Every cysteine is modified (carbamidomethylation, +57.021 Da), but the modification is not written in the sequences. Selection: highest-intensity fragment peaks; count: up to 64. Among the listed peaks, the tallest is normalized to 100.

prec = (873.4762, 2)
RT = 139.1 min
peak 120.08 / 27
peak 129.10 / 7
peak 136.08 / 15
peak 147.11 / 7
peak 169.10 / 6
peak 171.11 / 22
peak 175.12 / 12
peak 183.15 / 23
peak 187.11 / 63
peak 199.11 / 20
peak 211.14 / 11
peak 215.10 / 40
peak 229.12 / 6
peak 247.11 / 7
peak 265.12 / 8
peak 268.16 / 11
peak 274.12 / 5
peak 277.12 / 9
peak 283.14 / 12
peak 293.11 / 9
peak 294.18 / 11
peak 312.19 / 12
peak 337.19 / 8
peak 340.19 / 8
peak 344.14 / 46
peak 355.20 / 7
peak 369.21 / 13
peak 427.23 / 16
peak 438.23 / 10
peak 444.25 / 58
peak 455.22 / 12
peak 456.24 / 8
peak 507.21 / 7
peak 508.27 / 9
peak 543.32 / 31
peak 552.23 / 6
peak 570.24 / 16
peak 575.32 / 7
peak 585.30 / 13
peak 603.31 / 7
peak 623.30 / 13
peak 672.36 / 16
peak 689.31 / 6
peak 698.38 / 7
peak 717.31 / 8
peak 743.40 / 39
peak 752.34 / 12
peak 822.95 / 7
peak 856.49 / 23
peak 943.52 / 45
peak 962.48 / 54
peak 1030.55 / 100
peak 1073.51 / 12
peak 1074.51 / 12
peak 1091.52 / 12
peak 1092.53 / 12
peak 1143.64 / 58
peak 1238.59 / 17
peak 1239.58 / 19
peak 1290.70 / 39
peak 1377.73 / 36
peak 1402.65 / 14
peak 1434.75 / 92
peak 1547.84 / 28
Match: TPIGSFLSSLAEVPATR
Estimated probability: 99%
Could also be: none
Modifications: none
Calculated mass: 1744.9359 Da
Backbone bonds with an ion: 14 of 16
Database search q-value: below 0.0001
Taxon: Mytilus edulis
Labelled peaks:
peak 120.08 / 27 = F immonium
peak 129.10 / 7 = ?
peak 136.08 / 15 = ?
peak 147.11 / 7 = ?
peak 169.10 / 6 = internal-PA
peak 171.11 / 22 = a2
peak 175.12 / 12 = y1
peak 183.15 / 23 = internal-PI-28
peak 187.11 / 63 = ?
peak 199.11 / 20 = b2
peak 211.14 / 11 = internal-PI
peak 215.10 / 40 = ?
peak 229.12 / 6 = internal-EV
peak 247.11 / 7 = ?
peak 265.12 / 8 = ?
peak 268.16 / 11 = internal-PIG
peak 274.12 / 5 = ?
peak 277.12 / 9 = ?
peak 283.14 / 12 = ?
peak 293.11 / 9 = ?
peak 294.18 / 11 = b3-18
peak 312.19 / 12 = b3
peak 337.19 / 8 = ?
peak 340.19 / 8 = ?
peak 344.14 / 46 = ?
peak 355.20 / 7 = internal-PIGS
peak 369.21 / 13 = b4
peak 427.23 / 16 = y4-17
peak 438.23 / 10 = b5-18
peak 444.25 / 58 = y4
peak 455.22 / 12 = ?
peak 456.24 / 8 = b5
peak 507.21 / 7 = ?
peak 508.27 / 9 = ?
peak 543.32 / 31 = y5
peak 552.23 / 6 = ?
peak 570.24 / 16 = ?
peak 575.32 / 7 = a6
peak 585.30 / 13 = b6-18
peak 603.31 / 7 = b6
peak 623.30 / 13 = ?
peak 672.36 / 16 = y6
peak 689.31 / 6 = ?
peak 698.38 / 7 = ?
peak 717.31 / 8 = ?
peak 743.40 / 39 = y7
peak 752.34 / 12 = ?
peak 822.95 / 7 = y16^2+
peak 856.49 / 23 = y8
peak 943.52 / 45 = y9
peak 962.48 / 54 = ?
peak 1030.55 / 100 = y10
peak 1073.51 / 12 = ?
peak 1074.51 / 12 = ?
peak 1091.52 / 12 = ?
peak 1092.53 / 12 = ?
peak 1143.64 / 58 = y11
peak 1238.59 / 17 = ?
peak 1239.58 / 19 = ?
peak 1290.70 / 39 = y12
peak 1377.73 / 36 = y13
peak 1402.65 / 14 = ?
peak 1434.75 / 92 = y14
peak 1547.84 / 28 = y15
Further peaks fit a co-eluting peptide: DVEYFEPLEDDFVK/2 at m/z 872.90, with y1 147.11, b2 215.10, b3 344.14, b4 507.21, y4 508.27, y5 623.30, y6 752.34, y8 962.48, y9 1091.52, y10 1238.59

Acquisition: Organism of origin: Mytilus edulis. Sample conditions: material: digestive gland mitochondria; extract: phosphoprotein enrichment; treatment: hypoxia-reoxygenation (10 min anoxia, 15 min reoxygenation). The digest was prepared with trypsin. Acquired on Q Exactive.